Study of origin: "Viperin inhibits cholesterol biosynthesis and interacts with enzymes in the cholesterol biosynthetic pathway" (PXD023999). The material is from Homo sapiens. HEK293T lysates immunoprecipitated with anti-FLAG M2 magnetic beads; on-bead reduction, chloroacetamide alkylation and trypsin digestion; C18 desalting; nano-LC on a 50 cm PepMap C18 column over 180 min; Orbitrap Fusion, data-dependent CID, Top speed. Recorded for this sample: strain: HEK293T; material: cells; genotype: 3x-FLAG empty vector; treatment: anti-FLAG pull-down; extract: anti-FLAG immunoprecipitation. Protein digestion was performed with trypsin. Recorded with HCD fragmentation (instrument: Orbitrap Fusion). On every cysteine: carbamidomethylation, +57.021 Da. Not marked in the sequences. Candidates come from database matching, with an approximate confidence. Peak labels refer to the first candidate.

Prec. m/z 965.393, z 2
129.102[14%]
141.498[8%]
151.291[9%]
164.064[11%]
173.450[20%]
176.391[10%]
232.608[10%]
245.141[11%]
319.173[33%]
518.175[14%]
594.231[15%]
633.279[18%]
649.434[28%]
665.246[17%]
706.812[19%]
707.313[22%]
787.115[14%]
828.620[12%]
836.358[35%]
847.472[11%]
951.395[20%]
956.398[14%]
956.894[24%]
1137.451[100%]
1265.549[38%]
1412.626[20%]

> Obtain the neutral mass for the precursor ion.
1928.771 Da, which is the difference m/z − 1.00728 multiplied by 2.

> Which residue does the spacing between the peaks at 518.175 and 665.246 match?
A gap of 147.071 fits phenylalanine (F), residue mass 147.068.

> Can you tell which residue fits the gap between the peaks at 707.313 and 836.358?
The spacing of 129.045 matches glutamate (E), whose residue mass is 129.043.

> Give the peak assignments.
| m/z | ion |
|---|---|
| 319.173 | y3 |
| 594.231 | y5 |
| 707.313 | y6 |
| 836.358 | y7 |
| 951.395 | y8 |
| 1137.451 | y10 |
| 1265.549 | y11 |
| 633.279 | y11(2+) |
| 1412.626 | y12 |
| 706.812 | y12(2+) |
| 518.175 | b5 |
| 665.246 | b6 |
| 956.398 | prec-H2O(2+) |
| 956.894 | prec-NH3(2+) |

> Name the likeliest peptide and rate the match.
SGDEEFKGEDELCDSGR, firm